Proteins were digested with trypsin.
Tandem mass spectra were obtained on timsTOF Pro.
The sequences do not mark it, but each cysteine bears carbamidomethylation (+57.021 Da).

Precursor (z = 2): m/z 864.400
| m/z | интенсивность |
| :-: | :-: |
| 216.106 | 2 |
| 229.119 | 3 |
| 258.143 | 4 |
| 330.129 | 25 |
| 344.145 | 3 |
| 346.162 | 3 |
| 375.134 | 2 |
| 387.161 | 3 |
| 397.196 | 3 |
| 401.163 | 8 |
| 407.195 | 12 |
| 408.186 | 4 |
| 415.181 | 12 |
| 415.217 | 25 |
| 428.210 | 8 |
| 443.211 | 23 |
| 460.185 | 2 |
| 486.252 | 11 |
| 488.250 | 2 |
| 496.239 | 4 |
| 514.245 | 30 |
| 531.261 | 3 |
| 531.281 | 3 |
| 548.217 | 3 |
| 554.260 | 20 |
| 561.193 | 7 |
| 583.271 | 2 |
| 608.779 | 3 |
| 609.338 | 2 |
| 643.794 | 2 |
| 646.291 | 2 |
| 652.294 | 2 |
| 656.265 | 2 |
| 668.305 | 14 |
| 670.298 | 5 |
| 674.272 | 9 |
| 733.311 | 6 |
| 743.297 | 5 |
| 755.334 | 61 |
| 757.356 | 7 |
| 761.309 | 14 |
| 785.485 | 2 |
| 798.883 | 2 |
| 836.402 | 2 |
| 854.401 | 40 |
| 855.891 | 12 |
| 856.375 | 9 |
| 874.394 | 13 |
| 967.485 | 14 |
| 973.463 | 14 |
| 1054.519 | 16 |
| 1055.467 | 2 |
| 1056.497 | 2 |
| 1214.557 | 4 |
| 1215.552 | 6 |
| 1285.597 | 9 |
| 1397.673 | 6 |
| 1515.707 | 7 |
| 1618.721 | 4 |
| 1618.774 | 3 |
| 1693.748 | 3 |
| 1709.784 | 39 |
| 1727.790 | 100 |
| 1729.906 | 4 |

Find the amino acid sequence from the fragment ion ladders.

The 2+ precursor at m/z 864.400 corresponds to a neutral mass of 1726.785 Da.

y ladder (C-terminus first), start = water + proton (19.018):
y ion 407.195: +388.177 = an unresolved gap
y ion 554.260: +147.065 = F
y ion 668.305: +114.045 = N
y ion 755.334: +87.029 = S
y ion 854.401: +99.067 = V
y ion 967.485: +113.084 = L/I
y ion 1054.519: +87.034 = S
y ion 1214.557: +160.038 = C(+57.02)
y ion 1285.597: +71.040 = A
From: last y ion; to: whole peptide (MH+); difference: 442.20 = an unresolved gap

With a proton (1.007) as the starting point, the b ladder from the N-terminus reads:
b ion 330.129: +329.122 = an unresolved gap
b ion 443.211: +113.082 = L/I
b ion 514.245: +71.034 = A
b ion 674.272: +160.027 = C(+57.02)
b ion 761.309: +87.037 = S
b ion 874.394: +113.085 = L/I
b ion 973.463: +99.069 = V

Together the steps give <329.122>LACSLVSNF<388.177>, with each open stretch written as its mass. Leu and Ile weigh the same, so both are written L.

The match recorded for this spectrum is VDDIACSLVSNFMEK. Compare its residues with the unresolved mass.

- VDD: calculated 329.122, observed 329.122
- MEK: calculated 388.178, observed 388.177
Calculated mass 1726.791 Da; observed 1726.785 Da.

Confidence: 0.99
Fragment ions:
m/z 229.119: internal DI
m/z 258.143: y2-H2O
m/z 330.129: b3
m/z 344.145: internal DDI
m/z 407.195: y3
m/z 415.181: internal DDIA
m/z 415.217: a4
m/z 443.211: b4
m/z 460.185: internal DIAC
m/z 486.252: a5
m/z 496.239: b5-H2O
m/z 514.245: b5
m/z 554.260: y4
m/z 656.265: b6-H2O
m/z 668.305: y5
m/z 674.272: b6
m/z 733.311: a7
m/z 743.297: b7-H2O
m/z 755.334: y6
m/z 757.356: y13^2
m/z 761.309: b7
m/z 836.402: y7-H2O
m/z 854.401: y7
m/z 855.891: parent-NH3^2
m/z 856.375: b8-H2O
m/z 874.394: b8
m/z 967.485: y8
m/z 973.463: b9
m/z 1054.519: y9
m/z 1214.557: y10
m/z 1285.597: y11
m/z 1727.790: parent